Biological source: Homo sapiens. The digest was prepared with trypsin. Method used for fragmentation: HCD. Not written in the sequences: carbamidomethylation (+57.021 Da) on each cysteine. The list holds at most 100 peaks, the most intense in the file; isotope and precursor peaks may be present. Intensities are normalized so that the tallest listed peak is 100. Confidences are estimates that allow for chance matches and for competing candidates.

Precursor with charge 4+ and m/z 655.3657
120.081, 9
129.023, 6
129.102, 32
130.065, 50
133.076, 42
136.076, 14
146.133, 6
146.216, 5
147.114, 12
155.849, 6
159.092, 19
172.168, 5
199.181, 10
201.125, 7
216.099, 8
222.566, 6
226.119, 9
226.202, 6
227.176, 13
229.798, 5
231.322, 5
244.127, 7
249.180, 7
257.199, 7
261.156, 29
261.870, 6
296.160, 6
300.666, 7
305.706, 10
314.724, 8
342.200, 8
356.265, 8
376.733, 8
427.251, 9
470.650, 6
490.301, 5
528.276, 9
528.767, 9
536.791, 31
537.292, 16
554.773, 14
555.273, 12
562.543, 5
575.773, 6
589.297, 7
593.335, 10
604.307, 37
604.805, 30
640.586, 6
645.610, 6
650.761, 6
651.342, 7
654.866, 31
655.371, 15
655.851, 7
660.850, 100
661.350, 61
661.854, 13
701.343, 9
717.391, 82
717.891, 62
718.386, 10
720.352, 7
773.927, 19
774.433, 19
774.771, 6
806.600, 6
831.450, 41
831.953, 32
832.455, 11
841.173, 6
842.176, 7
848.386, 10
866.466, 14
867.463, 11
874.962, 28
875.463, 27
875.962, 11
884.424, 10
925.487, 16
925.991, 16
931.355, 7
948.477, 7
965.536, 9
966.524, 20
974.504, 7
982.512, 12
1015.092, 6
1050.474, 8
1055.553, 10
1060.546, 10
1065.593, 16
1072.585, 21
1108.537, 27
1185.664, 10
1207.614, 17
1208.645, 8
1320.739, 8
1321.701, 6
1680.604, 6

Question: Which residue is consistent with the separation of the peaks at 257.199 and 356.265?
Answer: Subtraction gives 99.066, which matches the residue mass of valine (V) (99.068).

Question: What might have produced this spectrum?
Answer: KKVWINTSDIILVGLRDYQDNK, 99%

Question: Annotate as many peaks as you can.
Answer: {"660.850": "y11²⁺", "717.391": "y12²⁺", "717.891": "y12²⁺ M+1", "661.350": "y11²⁺ M+1", "831.450": "y14²⁺", "604.307": "y10²⁺", "831.953": "y14²⁺ M+1", "129.102": "b2²⁺", "536.791": "b9²⁺", "604.805": "y10²⁺ M+1", "261.156": "y2", "874.962": "y15²⁺", "1108.537": "y9", "875.463": "y15²⁺ M+1", "1072.585": "b9", "774.433": "y13²⁺ M+1", "773.927": "y13²⁺", "159.092": "immonium W", "1207.614": "y10", "537.292": "b9²⁺ M+1", "925.487": "y16²⁺", "925.991": "y16²⁺ M+1", "554.773": "y9²⁺", "136.076": "immonium Y", "227.176": "internal-II", "661.854": "y11²⁺ M+2", "555.273": "y9²⁺ M+1", "982.512": "y17²⁺", "147.114": "y1", "832.455": "y14²⁺ M+2", "875.962": "y15²⁺ M+2", "1055.553": "b9-NH3", "1185.664": "b10", "199.181": "internal-II-CO", "593.335": "b10²⁺", "427.251": "b7-NH3²⁺", "528.276": "b9-NH3²⁺", "342.200": "internal-DII", "356.265": "b3", "216.099": "internal-NT", "244.127": "y2-NH3", "257.199": "b2"}

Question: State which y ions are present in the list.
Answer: y1, y2, y9, y10, y11, y12, y13, y14, y15, y16 and y17.